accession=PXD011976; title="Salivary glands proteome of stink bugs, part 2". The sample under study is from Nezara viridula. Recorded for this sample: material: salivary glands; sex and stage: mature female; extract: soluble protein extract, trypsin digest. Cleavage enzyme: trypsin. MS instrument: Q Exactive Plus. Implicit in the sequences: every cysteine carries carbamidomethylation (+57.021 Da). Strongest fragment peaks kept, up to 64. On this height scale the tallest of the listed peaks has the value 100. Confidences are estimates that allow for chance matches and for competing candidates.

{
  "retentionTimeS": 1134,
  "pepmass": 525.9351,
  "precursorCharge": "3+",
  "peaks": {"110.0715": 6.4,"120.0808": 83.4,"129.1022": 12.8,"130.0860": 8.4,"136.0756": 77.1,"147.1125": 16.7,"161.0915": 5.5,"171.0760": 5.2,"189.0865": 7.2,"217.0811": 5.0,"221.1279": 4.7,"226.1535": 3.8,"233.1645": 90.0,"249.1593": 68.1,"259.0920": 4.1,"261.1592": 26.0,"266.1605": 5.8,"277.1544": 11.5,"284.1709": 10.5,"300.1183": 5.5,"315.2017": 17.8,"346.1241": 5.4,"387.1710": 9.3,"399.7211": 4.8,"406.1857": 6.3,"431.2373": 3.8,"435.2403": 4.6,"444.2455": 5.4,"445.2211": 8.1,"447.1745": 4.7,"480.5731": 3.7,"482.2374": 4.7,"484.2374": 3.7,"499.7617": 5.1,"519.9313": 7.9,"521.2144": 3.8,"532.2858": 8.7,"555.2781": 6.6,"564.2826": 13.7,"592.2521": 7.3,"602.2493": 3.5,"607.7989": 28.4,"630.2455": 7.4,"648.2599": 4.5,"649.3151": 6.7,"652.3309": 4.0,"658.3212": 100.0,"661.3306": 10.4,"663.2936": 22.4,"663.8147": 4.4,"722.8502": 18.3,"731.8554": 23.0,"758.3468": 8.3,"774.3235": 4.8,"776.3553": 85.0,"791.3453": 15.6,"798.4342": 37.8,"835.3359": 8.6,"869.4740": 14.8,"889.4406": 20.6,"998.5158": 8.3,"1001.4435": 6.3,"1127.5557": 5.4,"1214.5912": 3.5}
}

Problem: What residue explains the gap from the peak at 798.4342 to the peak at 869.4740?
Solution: Observed 71.0398, residue mass 71.0371, matched to alanine (A).

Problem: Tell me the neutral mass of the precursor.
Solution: Using (m/z − 1.00728) × 3, the mass is 1574.783 Da.

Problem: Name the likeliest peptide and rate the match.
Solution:
1. LFTSEEAPKEEPAK | confident

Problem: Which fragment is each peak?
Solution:
147.1125 y1 +K
315.2017 y3 +PA
444.2455 y4 +E
798.4342 y7 +PKE
399.7211 y7 2+
869.4740 y8 +A
435.2403 y8 2+
998.5158 y9 +E
499.7617 y9 2+
1127.5557 y10 +E
564.2826 y10 2+
1214.5912 y11 +S
607.7989 y11 2+
658.3212 y12 2+ +T
731.8554 y13 2+ +F
261.1592 b2 +LF
129.1022 y1-H2O
130.0860 y1-NH3
555.2781 y5-H2O
649.3151 y12-H2O 2+
722.8502 y13-H2O 2+
233.1645 a2
519.9313 parent-H2O 3+
161.0915 TS-CO internal
171.0760 TS-H2O internal
189.0865 TS internal
217.0811 SE internal
226.1535 PK internal
259.0920 EE internal
346.1241 SEE internal
447.1745 TSEE internal
484.2374 PKEE internal
652.3309 PKEEPA internal
120.0808 F immonium
Likely interfering peptide: YLDETFHK (2+, m/z 526.76): b2 277.1544, y2 284.1709, y3 431.2373, y4 532.2858, y5 661.3306, y6 776.3553, y7 889.4406